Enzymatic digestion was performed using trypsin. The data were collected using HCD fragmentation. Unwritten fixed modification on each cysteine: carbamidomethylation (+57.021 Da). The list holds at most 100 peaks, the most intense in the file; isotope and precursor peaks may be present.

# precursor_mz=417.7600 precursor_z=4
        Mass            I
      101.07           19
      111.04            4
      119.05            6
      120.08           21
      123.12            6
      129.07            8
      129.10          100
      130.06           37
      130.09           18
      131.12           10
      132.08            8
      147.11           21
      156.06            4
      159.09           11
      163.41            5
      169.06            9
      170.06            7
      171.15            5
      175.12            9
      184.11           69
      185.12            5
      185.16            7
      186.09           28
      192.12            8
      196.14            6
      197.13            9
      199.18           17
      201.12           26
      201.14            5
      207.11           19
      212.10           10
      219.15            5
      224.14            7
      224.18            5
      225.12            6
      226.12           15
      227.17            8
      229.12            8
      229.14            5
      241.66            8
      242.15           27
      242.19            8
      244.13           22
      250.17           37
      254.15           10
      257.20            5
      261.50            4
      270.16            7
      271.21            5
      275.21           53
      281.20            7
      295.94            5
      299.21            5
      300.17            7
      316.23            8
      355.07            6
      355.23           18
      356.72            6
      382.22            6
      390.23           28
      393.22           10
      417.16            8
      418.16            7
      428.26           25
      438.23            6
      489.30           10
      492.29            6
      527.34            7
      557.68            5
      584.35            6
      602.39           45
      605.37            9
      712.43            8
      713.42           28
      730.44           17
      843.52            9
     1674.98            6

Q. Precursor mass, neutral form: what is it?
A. The neutral mass is 1667.011 Da, from (m/z − 1.00728) × 4.

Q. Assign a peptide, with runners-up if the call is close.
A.
1. KLWVGQLLQLVDKK (0.99)

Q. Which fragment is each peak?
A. [(129.10, "y1-18"), (275.21, "y2"), (602.39, "y5"), (390.23, "y3"), (713.42, "y6-17"), (428.26, "b3"), (147.11, "y1"), (101.07, "imm Q"), (130.09, "y1-17"), (355.23, "internal-QLL"), (730.44, "y6"), (159.09, "imm W"), (489.30, "y4"), (843.52, "y7"), (242.19, "b2"), (712.43, "b6"), (527.34, "b4"), (356.72, "y6-18^2+"), (584.35, "b5"), (224.18, "b2-18"), (257.20, "y2-18")]

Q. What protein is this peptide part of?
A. [F-actin]-monooxygenase MICAL1 (MICAL1, Q8TDZ2), residues 968 to 981.

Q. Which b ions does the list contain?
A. b2, b3, b4, b5 and b6.

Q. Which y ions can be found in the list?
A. y1, y2, y3, y4, y5, y6 and y7.